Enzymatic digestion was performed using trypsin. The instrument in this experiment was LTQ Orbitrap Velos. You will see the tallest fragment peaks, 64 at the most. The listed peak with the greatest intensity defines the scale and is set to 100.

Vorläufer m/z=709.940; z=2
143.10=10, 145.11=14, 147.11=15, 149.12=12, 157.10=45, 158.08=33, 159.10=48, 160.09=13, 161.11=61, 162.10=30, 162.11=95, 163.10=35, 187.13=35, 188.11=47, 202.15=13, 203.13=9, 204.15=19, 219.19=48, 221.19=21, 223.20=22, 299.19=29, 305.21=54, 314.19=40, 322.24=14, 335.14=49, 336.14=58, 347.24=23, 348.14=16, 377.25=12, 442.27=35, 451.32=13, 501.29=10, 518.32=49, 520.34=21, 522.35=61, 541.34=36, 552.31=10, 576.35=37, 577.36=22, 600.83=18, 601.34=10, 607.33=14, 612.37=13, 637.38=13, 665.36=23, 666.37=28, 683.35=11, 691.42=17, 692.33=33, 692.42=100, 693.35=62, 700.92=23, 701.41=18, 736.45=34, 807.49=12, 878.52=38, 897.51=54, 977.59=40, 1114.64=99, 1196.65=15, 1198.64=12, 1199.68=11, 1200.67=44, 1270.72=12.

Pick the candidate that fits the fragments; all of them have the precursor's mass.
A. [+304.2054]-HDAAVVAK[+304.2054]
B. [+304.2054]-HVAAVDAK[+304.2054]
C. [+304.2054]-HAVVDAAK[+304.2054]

B, [+304.2054]-HVAAVDAK[+304.2054]. Matched b and y ions stand at 5 for A, 11 for B and 7 for C.

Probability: 90%
Peak annotations: 305.21 = whole tag; 442.27 = b1; 451.32 = y1; 522.35 = y2; 541.34 = b2; 612.37 = b3; 637.38 = y3; 700.92 = prec-H2O++; 701.41 = prec-NH3++; 736.45 = y4; 807.49 = y5; 878.52 = y6; 897.51 = b6; 977.59 = y7